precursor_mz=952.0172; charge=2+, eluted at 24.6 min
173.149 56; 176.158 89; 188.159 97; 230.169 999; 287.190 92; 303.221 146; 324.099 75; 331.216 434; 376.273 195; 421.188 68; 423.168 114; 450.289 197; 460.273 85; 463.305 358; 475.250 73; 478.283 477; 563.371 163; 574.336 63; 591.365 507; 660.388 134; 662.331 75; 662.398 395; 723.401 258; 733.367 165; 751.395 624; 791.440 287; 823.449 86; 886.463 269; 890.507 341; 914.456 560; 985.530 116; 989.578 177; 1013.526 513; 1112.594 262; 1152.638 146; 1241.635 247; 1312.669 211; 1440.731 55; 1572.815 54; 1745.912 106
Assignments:
| m/z | ion |
|---|---|
| 230.17 | cleaved tag |
| 303.22 | a1 |
| 324.10 | int. C(cam)Y |
| 331.22 | b1 |
| 376.27 | y1 |
| 421.19 | int. FLC(cam) |
| 423.17 | int. C(cam)YV |
| 450.29 | a2 |
| 460.27 | b2-18 |
| 463.31 | y2 |
| 478.28 | b2 |
| 563.37 | a3 |
| 574.34 | y3-17 |
| 591.37 | b3 |
| 662.40 | y4 |
| 723.40 | a4 |
| 751.40 | b4 |
| 791.44 | y5 |
| 886.46 | a5 |
| 890.51 | y6 |
| 914.46 | b5 |
| 985.53 | a6 |
| 989.58 | y7 |
| 1013.53 | b6 |
| 1112.59 | b7 |
| 1152.64 | y8 |
| 1241.64 | b8 |
| 1312.67 | b9 |
| 1440.73 | b10 |
| 1572.82 | y11 |
Peptide: (tmt)-TFLC(cam)YVVEAQSK(tmt)
Probability correct: 99%
Elemental formula: C81[13C]8H141N17[15N]2O24S; Share of listed intensity explained: 90%; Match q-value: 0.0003; Order not fixed by the main ion series: none

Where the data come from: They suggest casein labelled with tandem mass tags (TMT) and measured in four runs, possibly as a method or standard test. Protein digestion was performed with trypsin. Peptides were fragmented with HCD.